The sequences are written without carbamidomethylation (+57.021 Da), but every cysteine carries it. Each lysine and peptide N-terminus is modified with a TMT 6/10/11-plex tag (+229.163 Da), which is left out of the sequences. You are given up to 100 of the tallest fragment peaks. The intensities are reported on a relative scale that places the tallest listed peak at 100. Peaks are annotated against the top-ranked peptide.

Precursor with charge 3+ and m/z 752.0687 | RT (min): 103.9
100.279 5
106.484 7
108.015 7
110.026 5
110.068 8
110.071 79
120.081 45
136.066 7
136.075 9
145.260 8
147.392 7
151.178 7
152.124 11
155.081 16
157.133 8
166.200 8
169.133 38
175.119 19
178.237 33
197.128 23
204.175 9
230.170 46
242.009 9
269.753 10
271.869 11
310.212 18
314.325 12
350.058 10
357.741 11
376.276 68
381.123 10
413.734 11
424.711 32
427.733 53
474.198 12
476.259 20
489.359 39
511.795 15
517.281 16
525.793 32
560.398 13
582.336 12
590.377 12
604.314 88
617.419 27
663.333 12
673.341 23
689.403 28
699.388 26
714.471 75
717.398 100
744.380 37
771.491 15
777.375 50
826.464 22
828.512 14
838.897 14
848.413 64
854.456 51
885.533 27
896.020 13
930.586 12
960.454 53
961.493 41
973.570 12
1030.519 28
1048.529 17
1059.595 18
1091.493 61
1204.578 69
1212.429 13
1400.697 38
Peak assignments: y1 +K = 376.28, y2 +I = 489.36, y3 +A = 560.40, y4 +G = 617.42, y5 +P = 714.47, y5++ = 357.74, y6 +G = 771.49, y7 +G = 828.51, y8 +G = 885.53, y10 +SS = 1059.60, b5 = 663.33, b6 +N = 777.38, b7 +A = 848.41, b8 +L = 961.49, b9 +S = 1048.53, b9-H2O = 1030.52, imm(F) = 120.08, whole tag = 230.17
Putative peptide: GTMGSNALSFSSGGGPGAIK
P(correct): 99%
Modified residues: only the fixed ones; Formula: C91[13C]8H162N24[15N]2O31S; Calculated monoisotopic mass: 2253.1829 Da; Mass error: +0.6 ppm; Share of listed intensity explained: 32%; Cleavages seen: 14 of 19; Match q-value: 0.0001; Protein's organism: Felis catus; Observed mass: 2253.184 Da

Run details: Material from Felis catus was analysed. Sample details: material: kidney medulla. Proteins were cut into peptides with trypsin. The mass spectrometer was Orbitrap Fusion Lumos.